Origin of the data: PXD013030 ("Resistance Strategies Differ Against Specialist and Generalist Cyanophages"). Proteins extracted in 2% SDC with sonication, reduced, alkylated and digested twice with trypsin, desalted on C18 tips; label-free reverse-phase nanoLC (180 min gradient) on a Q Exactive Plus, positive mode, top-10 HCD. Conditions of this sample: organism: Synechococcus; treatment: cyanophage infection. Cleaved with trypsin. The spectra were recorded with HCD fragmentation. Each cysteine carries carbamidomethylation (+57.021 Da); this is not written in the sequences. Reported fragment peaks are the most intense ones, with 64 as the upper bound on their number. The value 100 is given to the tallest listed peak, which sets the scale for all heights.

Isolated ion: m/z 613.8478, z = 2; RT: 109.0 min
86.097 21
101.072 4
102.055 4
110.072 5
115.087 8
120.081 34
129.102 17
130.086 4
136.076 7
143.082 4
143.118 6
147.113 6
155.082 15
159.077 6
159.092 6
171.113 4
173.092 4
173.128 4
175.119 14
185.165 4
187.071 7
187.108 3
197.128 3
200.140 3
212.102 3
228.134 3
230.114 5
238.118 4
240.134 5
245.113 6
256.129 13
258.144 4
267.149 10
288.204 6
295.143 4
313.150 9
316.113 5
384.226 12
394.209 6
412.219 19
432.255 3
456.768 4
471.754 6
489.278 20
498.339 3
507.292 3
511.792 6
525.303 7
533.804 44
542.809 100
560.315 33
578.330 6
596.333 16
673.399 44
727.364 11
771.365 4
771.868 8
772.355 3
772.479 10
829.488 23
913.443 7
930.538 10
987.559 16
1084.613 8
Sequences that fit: {"AAPGTGVIAGGSIR": "99%"}
PTMs: none
Intensity explained: 64%
Cleavages seen: 11 of 13
Observed mass: 1225.681 Da
Order not shown by the fragments: G6-V7, G11-S12
Assignments: y12^2 542.809, y12-H2O^2 533.804, y7 673.399, y6 560.315, y9 829.488, imm L/I 86.097, y5 489.278, PGTGV internal 412.219, y11 987.559, PG internal 155.082, y1 175.119, PGT internal 256.129, y10 930.538, PGTG internal 313.150, y12 1084.613, a2 115.087, PGTGVI internal 525.303, y13^2 578.330, GT internal 159.077, y2 288.204, b3 240.134, b2 143.082, PGT-H2O internal 238.118, TGV internal 258.144, y10-H2O^2 456.768, y4 432.255